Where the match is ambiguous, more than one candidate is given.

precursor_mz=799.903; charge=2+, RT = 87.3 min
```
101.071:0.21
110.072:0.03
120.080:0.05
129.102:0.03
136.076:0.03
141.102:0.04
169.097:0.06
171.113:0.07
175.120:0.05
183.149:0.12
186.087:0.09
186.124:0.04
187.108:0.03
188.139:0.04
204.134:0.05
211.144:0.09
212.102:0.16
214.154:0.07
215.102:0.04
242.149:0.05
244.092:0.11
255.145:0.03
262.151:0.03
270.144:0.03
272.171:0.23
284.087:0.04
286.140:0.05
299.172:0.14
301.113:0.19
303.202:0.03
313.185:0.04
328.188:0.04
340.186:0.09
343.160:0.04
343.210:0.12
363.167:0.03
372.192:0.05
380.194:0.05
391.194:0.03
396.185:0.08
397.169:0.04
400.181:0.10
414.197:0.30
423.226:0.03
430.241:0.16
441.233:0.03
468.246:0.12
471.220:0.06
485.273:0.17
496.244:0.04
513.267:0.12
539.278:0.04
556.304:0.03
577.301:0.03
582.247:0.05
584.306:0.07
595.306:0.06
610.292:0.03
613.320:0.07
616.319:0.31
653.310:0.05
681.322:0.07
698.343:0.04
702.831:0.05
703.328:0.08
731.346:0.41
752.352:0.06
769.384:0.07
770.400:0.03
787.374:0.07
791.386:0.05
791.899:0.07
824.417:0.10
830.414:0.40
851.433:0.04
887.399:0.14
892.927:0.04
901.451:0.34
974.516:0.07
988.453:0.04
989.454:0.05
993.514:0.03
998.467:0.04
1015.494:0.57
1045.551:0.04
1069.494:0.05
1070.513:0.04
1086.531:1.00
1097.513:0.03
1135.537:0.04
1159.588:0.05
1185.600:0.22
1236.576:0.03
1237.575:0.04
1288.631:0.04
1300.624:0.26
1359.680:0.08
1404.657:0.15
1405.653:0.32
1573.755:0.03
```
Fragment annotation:
| m/z | ion |
|---|---|
| 175.12 | y1 |
| 272.17 | y2 |
| 343.21 | y3 |
| 430.24 | y4 |
| 616.32 | y5 |
| 731.35 | y6 |
| 830.41 | y7 |
| 901.45 | y8 |
| 1015.49 | y9 |
| 1086.53 | y10 |
| 1185.60 | y11 |
| 1300.62 | y12 |
| 171.11 | b2 |
| 299.17 | b3 |
| 414.20 | b4 |
| 513.27 | b5 |
| 584.31 | b6 |
| 698.34 | b7 |
| 769.38 | b8 |
| 255.15 | y2-NH3 |
| 998.47 | y9-NH3 |
| 1069.49 | y10-NH3 |
| 396.19 | b4-H2O |
| 397.17 | b4-NH3 |
| 496.24 | b5-NH3 |
| 681.32 | b7-NH3 |
| 752.35 | b8-NH3 |
| 851.43 | b9-NH3 |
| 485.27 | a5 |
| 556.30 | a6 |
| 791.39 | parent-NH3^2+ |
| 141.10 | int AP-CO |
| 169.10 | int AP |
| 186.09 | int GQ |
| 187.11 | int DV-CO |
| 215.10 | int DV |
| 244.09 | int QD |
| 286.14 | int DVA |
| 301.11 | int GQD |
| 343.16 | int QDV |
| 400.18 | int GQDV |
| 101.07 | imm. Q |
Sequence: LGQDVANAVDWSAPR (confident)
Formula: C69H107N21O23 | Calculated monoisotopic mass: 1597.7849 Da | Explained intensity: 65% | Bond coverage: 13 of 14 | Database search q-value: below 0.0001 | Protein: DUF5655 domain-containing protein (RL1102, Q1MKA7) | Location: 109-123 | Organism: Rhizobium johnstonii | Residues the ladder does not order: L1-G2

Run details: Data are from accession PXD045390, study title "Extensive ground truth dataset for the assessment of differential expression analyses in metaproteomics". Digestion protease: trypsin. Setup: Orbitrap Exploris 480, HCD.